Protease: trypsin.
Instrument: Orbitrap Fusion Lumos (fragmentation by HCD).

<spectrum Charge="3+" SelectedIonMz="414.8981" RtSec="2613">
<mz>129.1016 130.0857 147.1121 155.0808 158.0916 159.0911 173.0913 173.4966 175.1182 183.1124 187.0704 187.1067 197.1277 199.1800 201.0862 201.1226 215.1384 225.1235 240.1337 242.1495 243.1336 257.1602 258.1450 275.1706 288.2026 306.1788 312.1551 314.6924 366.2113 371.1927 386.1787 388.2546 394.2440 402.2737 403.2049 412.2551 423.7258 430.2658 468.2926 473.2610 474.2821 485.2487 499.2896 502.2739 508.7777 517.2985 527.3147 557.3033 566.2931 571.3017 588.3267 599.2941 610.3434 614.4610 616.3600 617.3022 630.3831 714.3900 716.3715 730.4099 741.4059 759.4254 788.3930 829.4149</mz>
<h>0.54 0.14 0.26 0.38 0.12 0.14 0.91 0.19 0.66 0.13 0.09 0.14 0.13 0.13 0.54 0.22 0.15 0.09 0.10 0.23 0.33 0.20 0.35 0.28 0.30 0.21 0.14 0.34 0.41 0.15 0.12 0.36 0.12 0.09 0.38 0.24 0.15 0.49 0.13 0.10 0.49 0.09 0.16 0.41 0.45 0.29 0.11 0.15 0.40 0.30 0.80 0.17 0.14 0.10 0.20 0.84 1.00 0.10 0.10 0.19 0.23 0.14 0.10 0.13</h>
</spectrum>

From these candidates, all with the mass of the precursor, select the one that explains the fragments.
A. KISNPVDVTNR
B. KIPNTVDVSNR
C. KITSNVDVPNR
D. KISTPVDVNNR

KISTPVDVNNR, choice D. Count of matched b and y ions: 1 for A, 1 for B, 2 for C and 8 for D.

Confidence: 99%
What each peak is:
  175.1182 y1
  403.2049 y3
  502.2739 y4
  617.3022 y5
  716.3715 y6
  430.2658 b4
  527.3147 b5
  741.4059 b7
  158.0916 y1-NH3
  386.1787 y3-NH3
  485.2487 y4-NH3
  599.2941 y5-H2O
  412.2551 b4-H2O
  402.2737 a4
  312.1551 internal PVD